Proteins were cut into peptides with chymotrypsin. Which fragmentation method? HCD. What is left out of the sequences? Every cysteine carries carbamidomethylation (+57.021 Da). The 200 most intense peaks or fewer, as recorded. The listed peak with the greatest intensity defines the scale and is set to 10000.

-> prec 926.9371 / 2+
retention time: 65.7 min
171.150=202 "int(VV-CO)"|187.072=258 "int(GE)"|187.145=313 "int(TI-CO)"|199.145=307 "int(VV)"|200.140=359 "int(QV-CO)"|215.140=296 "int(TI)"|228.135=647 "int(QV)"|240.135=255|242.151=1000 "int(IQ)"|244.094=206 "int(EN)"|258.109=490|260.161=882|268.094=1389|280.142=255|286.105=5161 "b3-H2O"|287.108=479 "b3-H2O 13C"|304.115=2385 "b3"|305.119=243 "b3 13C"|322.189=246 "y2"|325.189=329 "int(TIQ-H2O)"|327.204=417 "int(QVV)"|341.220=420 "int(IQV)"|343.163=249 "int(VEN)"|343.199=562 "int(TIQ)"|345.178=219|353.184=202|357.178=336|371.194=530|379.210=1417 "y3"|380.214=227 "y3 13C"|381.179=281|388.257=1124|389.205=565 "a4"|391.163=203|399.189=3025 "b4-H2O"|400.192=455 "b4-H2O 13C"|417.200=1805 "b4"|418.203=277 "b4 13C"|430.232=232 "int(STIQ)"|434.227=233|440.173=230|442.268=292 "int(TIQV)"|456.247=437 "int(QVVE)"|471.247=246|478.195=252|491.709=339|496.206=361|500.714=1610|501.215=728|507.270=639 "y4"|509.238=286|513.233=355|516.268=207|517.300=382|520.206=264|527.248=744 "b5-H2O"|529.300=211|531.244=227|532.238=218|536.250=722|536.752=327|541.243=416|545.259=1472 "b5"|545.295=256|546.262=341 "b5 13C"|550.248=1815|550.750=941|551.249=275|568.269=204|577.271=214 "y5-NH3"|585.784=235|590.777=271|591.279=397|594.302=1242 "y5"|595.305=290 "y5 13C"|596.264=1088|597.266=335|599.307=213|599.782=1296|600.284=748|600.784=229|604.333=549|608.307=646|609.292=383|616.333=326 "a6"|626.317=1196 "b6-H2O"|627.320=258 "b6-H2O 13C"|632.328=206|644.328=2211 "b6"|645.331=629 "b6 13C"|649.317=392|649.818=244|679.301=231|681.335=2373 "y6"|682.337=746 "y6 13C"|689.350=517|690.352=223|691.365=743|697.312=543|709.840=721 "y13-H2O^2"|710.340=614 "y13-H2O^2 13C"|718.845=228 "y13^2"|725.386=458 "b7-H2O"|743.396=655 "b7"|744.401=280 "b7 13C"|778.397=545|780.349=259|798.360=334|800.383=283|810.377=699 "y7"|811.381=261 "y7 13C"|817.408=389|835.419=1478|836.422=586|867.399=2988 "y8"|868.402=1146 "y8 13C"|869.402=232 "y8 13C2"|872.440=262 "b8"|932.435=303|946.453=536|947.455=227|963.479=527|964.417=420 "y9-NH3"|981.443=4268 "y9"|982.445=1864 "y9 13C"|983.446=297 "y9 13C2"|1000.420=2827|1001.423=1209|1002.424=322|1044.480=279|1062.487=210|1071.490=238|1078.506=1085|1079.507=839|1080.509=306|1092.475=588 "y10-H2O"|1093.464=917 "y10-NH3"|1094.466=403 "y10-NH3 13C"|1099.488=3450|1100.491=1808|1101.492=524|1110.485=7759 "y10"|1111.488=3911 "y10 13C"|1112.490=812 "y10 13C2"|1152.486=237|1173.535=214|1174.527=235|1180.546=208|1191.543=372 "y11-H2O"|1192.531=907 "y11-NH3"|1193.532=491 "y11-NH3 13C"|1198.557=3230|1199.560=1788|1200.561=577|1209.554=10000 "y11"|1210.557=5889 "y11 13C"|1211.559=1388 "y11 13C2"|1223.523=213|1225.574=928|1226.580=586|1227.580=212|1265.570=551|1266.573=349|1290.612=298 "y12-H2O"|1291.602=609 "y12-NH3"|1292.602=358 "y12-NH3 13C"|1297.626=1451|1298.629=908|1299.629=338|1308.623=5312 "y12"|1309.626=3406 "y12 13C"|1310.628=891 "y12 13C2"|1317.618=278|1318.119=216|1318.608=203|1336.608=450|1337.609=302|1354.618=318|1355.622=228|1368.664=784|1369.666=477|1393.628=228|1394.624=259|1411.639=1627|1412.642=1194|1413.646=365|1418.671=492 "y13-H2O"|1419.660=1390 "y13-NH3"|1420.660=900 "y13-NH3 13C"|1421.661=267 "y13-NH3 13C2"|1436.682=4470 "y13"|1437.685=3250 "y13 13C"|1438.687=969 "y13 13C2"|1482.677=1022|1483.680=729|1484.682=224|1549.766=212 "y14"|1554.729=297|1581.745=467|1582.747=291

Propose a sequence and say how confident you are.
DSTIQVVENGESSQGRF
Probability correct: 99%
Alternative assignments: none in contention